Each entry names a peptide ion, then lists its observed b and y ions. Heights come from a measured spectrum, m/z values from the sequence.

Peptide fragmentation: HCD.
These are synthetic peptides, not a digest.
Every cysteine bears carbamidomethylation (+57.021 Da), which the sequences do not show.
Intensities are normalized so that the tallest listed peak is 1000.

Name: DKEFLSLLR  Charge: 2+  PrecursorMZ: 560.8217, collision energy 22
    175.119[180] y1
    244.129[920] b2
    288.203[90] y2
    373.172[630] b3
    401.287[80] y3
    488.319[550] y4
    503.308[1000] y8 2+
    520.240[240] b4
    601.403[410] y5
    633.324[180] b5
    720.356[30] b6
    748.472[600] y6
    833.440[20] b7
    877.514[840] y7
    946.524[40] b8

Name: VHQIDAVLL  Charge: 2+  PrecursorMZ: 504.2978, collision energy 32
    132.102[260] y1
    237.135[140] b2
    245.186[380] y2
    297.156[20] b5 2+
    332.674[30] b6 2+
    365.193[280] b3
    478.277[100] b4
    593.304[170] b5
    664.341[1000] b6
    763.410[770] b7
    876.494[70] b8

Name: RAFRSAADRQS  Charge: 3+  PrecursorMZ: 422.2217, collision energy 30
    266.161[333] b4 2+
    375.214[167] b3
    390.210[333] y3
    438.228[1000] b8 2+
    505.237[167] y4
    516.278[333] b9 2+
    554.778[500] y10 2+
    576.274[500] y5
    647.311[333] y6
    734.343[333] y7

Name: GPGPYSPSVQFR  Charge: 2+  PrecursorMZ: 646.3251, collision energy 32
    155.081[230] b2
    175.119[60] y1
    212.103[100] b3
    309.156[30] b4
    322.187[30] y2
    367.203[30] y6 2+
    410.719[20] y7 2+
    450.246[60] y3
    472.219[70] b5
    540.777[190] y9 2+
    549.314[30] y4
    559.251[50] b6
    569.288[40] y10 2+
    617.814[110] y11 2+
    636.346[60] y5
    733.399[1000] y6
    820.431[610] y7
    983.495[230] y8
    1080.547[180] y9
    1137.569[480] y10

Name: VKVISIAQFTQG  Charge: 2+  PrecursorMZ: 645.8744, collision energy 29
    204.098[1000] y2
    228.171[440] b2
    305.146[640] y3
    327.239[300] b3
    356.242[30] b7 2+
    420.271[90] b8 2+
    440.323[540] b4
    452.214[280] y4
    493.805[60] b9 2+
    527.355[180] b5
    544.329[90] b10 2+
    580.273[140] y5
    608.358[50] b11 2+
    640.439[540] b6
    651.310[210] y6
    711.476[240] b7
    764.394[30] y7
    839.535[520] b8
    851.426[90] y8
    964.510[10] y9
    986.603[350] b9
    1063.578[10] y10
    1087.651[340] b10

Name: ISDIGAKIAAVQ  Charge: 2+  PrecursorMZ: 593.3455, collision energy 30
    147.076[1000] y1
    201.123[190] b2
    246.145[170] y2
    316.150[310] b3
    388.219[20] y4
    501.303[20] y5
    557.293[50] b6
    629.398[70] y6
    685.388[70] b7
    700.435[60] y7
    757.457[300] y8
    798.472[60] b8
    869.509[70] b9
    870.541[70] y9
    940.546[160] b10
    985.568[110] y10
    1039.615[130] b11
    1072.600[120] y11

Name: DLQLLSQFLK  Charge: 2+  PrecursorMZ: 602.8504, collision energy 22
    147.113[240] y1
    229.118[400] b2
    260.197[90] y2
    357.177[840] b3
    368.224[20] y6 2+
    407.265[130] y3
    470.261[580] b4
    488.795[620] y8 2+
    535.324[170] y4
    545.337[40] y9 2+
    583.345[310] b5
    622.356[1000] y5
    670.377[70] b6
    735.440[930] y6
    798.436[20] b7
    848.524[900] y7
    945.504[80] b8
    976.583[340] y8
    1058.588[80] b9

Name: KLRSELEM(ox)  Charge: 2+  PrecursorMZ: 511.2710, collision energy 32
    166.053[1000] y1
    295.096[177] y2
    364.227[118] b6 2+
    428.748[309] b7 2+
    614.362[279] b5
    727.446[368] b6
    780.356[147] y6
    856.489[1000] b7
    893.440[132] y7

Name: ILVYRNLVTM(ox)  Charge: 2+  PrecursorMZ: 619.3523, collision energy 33
    166.053[550] y1
    227.175[570] b2
    267.101[1000] y2
    749.397[80] y6
    759.451[100] b6
    872.535[270] b7
    912.461[420] y7
    971.604[700] b8
    1011.529[680] y8
    1072.651[150] b9
    1124.613[180] y9

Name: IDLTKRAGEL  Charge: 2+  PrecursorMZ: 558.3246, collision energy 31
    132.102[140] y1
    229.118[630] b2
    337.203[40] y6 2+
    342.202[60] b3
    387.727[450] y7 2+
    443.250[20] b4
    444.269[490] y8 2+
    492.777[200] b9 2+
    501.783[1000] y9 2+
    545.304[300] y5

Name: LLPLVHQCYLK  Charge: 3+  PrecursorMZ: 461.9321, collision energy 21
    227.175[110] b2
    474.242[20] y7 2+
    530.784[20] y8 2+
    579.310[1000] y9 2+
    635.852[20] y10 2+
    848.408[20] y6
    947.477[20] y7

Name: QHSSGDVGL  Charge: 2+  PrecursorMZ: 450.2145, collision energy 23
    132.102[480] y1
    189.123[1000] y2
    266.125[50] b2
    288.192[70] y3
    306.622[30] b6 2+
    356.156[50] b7 2+
    384.667[130] b8 2+
    497.210[20] b5
    612.237[320] b6
    711.306[880] b7
    768.327[640] b8

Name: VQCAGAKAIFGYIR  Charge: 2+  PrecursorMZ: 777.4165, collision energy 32
    175.119[350] y1
    228.134[720] b2
    288.203[60] y2
    388.165[320] b3
    451.266[50] y3
    459.202[60] b4
    484.290[30] y8 2+
    508.288[210] y4
    548.319[60] y10 2+
    583.838[110] y11 2+
    587.261[90] b6
    655.356[530] y5
    663.853[920] y12 2+
    715.356[30] b7
    727.882[330] y13 2+
    768.440[820] y6
    786.393[120] b8
    839.477[910] y7
    899.477[50] b9
    967.572[570] y8
    1038.609[230] y9
    1046.545[20] b10
    1095.631[850] y10
    1103.567[20] b11
    1166.668[600] y11
    1266.630[30] b12
    1326.699[1000] y12
    1379.714[30] b13

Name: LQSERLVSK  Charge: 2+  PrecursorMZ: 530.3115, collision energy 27
    147.113[350] y1
    234.145[490] y2
    242.150[300] b2
    333.213[40] y3
    364.208[20] b6 2+
    413.743[30] b7 2+
    473.769[490] y8 2+
    602.398[70] y5
    614.326[20] b5
    727.410[110] b6
    731.441[60] y6
    818.473[1000] y7
    826.478[570] b7
    913.510[300] b8
    946.532[150] y8